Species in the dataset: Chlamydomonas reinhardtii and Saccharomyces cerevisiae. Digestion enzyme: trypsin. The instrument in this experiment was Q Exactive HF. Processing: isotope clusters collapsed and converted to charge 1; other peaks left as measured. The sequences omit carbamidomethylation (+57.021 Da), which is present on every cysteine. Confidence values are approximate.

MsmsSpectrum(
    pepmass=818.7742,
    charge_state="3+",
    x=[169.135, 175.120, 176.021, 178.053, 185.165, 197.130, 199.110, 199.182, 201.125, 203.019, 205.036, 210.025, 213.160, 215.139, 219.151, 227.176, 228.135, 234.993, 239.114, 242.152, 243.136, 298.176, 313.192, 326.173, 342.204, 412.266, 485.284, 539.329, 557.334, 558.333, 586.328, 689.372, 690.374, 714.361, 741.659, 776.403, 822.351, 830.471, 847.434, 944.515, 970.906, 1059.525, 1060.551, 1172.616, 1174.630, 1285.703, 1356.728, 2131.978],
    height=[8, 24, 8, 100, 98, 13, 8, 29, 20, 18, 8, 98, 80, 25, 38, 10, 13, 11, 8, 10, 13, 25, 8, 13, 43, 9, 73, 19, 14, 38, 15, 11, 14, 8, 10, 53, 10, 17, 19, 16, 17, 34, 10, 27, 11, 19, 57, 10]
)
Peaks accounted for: 185.165: a2+; 213.160: b2+; 242.152: internal-GLA; 326.173: internal-PVE; 342.204: b3+; 830.471: y7+; 944.515: y8+; 1059.525: y9+; 1172.616: y10+; 1285.703: y11+; 1356.728: y12+
Peptide: VLEITSNGNGLALIDNPVETEKK
Probability correct: 90%
Formula: C106H180N28O38
Mass error: -0.2 ppm
Bond coverage: 8 of 22
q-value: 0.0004
Protein: tRNA (uracil(54)-C(5))-methyltransferase (TRM2, P33753)
Position in protein: 174-196
Species: Saccharomyces cerevisiae
Neutral mass: 2453.301 Da